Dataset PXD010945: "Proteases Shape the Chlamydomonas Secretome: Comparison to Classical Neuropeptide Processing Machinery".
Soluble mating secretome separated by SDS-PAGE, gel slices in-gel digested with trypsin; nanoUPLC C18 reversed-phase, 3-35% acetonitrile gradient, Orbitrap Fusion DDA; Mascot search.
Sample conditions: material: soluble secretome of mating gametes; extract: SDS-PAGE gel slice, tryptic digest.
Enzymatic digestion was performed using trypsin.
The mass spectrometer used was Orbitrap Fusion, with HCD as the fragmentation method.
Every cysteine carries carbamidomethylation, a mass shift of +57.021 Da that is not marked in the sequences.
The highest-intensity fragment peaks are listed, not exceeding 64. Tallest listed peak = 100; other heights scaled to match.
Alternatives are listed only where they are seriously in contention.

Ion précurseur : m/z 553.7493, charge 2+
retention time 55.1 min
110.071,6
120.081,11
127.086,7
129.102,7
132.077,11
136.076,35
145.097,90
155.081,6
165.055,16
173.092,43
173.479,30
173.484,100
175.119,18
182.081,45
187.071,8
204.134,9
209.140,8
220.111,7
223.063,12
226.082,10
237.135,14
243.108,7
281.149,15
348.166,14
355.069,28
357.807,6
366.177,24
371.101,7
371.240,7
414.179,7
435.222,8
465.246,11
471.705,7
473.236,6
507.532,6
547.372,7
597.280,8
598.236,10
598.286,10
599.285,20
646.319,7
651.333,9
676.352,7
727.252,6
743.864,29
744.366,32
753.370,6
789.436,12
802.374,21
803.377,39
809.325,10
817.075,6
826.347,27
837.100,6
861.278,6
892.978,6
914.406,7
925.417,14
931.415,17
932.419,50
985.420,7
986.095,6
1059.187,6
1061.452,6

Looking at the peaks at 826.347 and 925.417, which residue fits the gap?
That is a gap of 99.070, so it matches valine (V) (residue mass 99.068).

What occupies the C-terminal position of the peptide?
Tyrosine, Y.

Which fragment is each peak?
182.081 -> y1, 136.076 -> imm. Y, 826.347 -> b6, 281.149 -> y2, 925.417 -> b7, 226.082 -> b2-NH3, 598.236 -> b4, 809.325 -> b6-NH3, 646.319 -> y5, 243.108 -> b2, 110.071 -> imm. H

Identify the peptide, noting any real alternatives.
#1 NQW[+31.9898]HVEVY, probability 0.90